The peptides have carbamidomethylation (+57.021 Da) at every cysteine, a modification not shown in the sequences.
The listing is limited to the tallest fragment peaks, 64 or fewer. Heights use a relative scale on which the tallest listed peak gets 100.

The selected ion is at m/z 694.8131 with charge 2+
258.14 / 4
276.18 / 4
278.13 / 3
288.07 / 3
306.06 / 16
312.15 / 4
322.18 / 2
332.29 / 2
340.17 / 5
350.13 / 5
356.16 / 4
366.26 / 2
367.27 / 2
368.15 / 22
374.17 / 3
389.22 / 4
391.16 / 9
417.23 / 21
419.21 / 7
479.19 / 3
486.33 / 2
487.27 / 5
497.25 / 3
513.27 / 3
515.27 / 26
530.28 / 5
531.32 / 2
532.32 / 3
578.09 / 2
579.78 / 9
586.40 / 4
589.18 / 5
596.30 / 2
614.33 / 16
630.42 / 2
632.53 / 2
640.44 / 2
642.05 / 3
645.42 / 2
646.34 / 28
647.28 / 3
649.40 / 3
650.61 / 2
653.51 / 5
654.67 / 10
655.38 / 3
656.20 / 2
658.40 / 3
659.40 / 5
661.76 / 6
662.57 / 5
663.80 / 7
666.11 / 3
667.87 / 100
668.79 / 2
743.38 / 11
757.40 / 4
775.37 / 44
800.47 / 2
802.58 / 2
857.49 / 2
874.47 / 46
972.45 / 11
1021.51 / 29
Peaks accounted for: 874.47 [y9], 775.37 [y8], 1021.51 [y10], 646.34 [y7], 515.27 [b4], 368.15 [b3], 417.23 [y4], 614.33 [b5], 743.38 [b6], 972.45 [b9], 579.78 [y11^2], 350.13 [b3-18], 340.17 [a3], 487.27 [a4], 757.40 [y8-18], 586.40 [a5], 497.25 [b4-18], 647.28 [y7 13C], 532.32 [y5], 596.30 [b5-18], 800.47 [b7]
Candidates, best first:
1. [+27.9949]-TTHFVEGGDAGNR 0.70
2. T[+27.9949]THFVEGGDAGNR 0.15
The site of the modification is ambiguous.

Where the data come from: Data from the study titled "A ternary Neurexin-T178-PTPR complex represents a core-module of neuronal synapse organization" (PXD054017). Species listed for the study: Mus musculus and Rattus norvegicus. Conditions of this sample: material: brain membrane fraction; treatment: affinity purification with anti-GBRG2; method: Orbitrap Elite, CID top10. Digested with trypsin. Ions fragmented via CID. Fragments were measured at unit resolution, so match them within 0.5 m/z.